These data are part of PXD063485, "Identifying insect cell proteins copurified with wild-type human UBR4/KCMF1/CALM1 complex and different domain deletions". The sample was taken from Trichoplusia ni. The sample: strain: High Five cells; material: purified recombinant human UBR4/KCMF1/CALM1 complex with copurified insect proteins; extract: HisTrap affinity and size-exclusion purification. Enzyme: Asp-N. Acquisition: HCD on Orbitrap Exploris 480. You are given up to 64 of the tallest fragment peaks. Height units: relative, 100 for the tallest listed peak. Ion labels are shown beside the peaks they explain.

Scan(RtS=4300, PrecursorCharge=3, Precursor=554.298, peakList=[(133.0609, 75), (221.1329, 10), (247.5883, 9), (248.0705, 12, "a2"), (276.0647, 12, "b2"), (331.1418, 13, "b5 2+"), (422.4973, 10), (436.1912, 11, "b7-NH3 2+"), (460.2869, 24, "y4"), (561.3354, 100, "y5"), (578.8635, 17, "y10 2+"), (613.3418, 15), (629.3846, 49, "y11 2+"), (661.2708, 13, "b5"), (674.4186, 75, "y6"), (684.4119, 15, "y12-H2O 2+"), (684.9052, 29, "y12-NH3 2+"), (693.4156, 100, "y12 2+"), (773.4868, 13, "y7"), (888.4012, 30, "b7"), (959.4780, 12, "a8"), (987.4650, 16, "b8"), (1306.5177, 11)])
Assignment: DC(+57.02)QTRINVLTTRLA, confident
Mods: carbamidomethylation on C2
Elemental formula: C68H121N23O23S
Calculated mass: 1659.8726 Da
Intensity explained: 80%
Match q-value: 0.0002
From protein: AT-rich interactive domain-containing protein 4A isoform X2 (LOC113504862, A0A7E5WQX1)
Residues: 1714-1727
Species: Trichoplusia ni